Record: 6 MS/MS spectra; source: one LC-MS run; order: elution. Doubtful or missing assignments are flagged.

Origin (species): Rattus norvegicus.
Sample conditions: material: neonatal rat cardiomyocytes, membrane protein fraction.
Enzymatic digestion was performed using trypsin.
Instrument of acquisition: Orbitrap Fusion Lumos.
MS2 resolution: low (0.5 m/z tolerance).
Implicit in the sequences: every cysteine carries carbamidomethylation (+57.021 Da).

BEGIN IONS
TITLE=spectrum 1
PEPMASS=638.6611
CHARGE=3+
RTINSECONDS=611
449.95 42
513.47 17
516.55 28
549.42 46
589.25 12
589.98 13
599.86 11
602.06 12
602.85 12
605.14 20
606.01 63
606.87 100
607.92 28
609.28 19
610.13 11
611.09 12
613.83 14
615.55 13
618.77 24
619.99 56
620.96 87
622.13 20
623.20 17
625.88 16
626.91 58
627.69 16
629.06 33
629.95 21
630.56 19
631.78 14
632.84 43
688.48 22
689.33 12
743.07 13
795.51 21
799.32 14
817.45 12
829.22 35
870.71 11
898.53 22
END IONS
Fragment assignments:
449.95  y10^2
549.42  y12^2
606.87  y13^2
613.83  b12^2
632.84  prec-H2O^3
688.48  y8
689.33  y8 13C
743.07  y16^2
799.32  b8-H2O
817.45  b8
829.22  y18^2
870.71  b19^2
898.53  y10
Proposed sequence: EQATGSKDAKPLGEAGAAGR, probability 90%
Mass error: +0.6 ppm

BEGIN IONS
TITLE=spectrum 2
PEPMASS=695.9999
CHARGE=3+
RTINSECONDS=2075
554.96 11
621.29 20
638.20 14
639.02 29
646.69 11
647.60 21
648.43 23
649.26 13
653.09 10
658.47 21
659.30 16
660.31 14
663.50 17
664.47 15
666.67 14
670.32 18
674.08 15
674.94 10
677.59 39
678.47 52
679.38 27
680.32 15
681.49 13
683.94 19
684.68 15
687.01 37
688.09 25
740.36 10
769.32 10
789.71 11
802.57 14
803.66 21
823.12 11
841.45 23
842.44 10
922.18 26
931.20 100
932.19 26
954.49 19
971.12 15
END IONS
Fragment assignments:
674.08  b13^2
740.36  y6
841.45  y7
842.44  y7 13C
954.49  y8
Proposed sequence: GDSSSKKDVVELTDDTFDK, probability 60%; something unlisted, probability 40%

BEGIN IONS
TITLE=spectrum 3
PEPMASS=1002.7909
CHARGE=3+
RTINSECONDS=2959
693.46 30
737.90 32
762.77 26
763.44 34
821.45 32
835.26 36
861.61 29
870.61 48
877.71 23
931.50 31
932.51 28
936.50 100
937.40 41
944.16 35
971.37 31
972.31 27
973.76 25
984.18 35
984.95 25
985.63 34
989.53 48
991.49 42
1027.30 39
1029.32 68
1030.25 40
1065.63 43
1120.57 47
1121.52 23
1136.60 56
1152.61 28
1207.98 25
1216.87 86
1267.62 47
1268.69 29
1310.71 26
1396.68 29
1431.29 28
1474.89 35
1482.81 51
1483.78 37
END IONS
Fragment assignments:
693.46  b5
762.77  y13^2
821.45  b6
861.61  b15-H2O^2
870.61  b15^2
932.51  y8
936.50  b7
937.40  b7 13C
944.16  b16^2
971.37  y18^2
989.53  y9
1065.63  b8
1120.57  y10
1121.52  y10 13C
1152.61  b9
1207.98  b21-H2O^2 or b21-NH3^2
1216.87  b21^2
1267.62  y11
1268.69  y11 13C
1310.71  b11
1396.68  y12
1482.81  b13
1483.78  b13 13C
Proposed sequence: RFEFIQDESGTGDKEFMGNQDNNSLK, probability 99%
Mass error: +1.6 ppm

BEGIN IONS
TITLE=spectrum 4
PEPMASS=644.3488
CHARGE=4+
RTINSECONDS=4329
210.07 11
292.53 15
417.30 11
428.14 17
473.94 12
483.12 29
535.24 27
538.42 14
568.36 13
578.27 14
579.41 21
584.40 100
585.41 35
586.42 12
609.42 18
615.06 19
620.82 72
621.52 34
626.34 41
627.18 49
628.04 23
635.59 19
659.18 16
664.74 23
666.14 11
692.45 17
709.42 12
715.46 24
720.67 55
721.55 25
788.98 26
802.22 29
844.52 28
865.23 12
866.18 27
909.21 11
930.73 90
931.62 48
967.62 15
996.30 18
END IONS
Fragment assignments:
535.24  b14^3
568.36  y9^2
584.40  y5
585.41  y5 13C
620.82  b16^3
664.74  b17^3
715.46  y6
720.67  b13^2 or b19^3
802.22  b14^2
844.52  y7
866.18  b15^2
930.73  b16^2
996.30  b17^2
Proposed sequence: KLKPNPSLLFSDVYQEMPAQLR, probability 60%; something unlisted, probability 40%

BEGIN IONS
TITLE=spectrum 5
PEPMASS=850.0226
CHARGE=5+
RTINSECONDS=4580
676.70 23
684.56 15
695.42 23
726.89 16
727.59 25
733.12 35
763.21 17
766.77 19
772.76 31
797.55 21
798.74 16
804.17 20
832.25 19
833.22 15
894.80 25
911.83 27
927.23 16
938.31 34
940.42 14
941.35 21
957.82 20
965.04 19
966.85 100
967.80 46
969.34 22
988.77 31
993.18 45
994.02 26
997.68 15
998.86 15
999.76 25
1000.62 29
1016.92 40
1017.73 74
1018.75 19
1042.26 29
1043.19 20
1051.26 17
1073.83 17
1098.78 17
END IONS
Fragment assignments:
1000.62  b17^2
1016.92  y19^2
1051.26  b18^2
1073.83  y20^2
Proposed sequence: MFILDKVEGDTCSLNEFTITGSTYAPIGEVQKDDKPVK, probability 90%
Mass error: -2.2 ppm

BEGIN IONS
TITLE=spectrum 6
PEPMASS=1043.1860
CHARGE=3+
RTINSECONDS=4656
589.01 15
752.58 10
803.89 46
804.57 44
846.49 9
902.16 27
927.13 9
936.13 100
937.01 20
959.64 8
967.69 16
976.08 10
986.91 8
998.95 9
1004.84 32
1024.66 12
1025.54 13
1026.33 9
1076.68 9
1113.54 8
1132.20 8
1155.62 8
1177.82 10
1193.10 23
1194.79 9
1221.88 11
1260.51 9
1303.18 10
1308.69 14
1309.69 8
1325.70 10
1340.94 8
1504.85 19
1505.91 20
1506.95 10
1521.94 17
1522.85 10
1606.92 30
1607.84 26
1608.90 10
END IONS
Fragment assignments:
752.58  b14-H2O^2
803.89  y14^2
846.49  y7
902.16  y16^2
959.64  y8
967.69  y17^2
1132.20  y20^2
1177.82  b11-NH3
1194.79  b11
1325.70  b12
1521.94  b14
1522.85  b14 13C
1606.92  y14
1607.84  y14 13C
Proposed sequence: QPLRESGPTLDMPVPSSFNDITQEAELR, probability 90%
Mass error: +2.2 ppm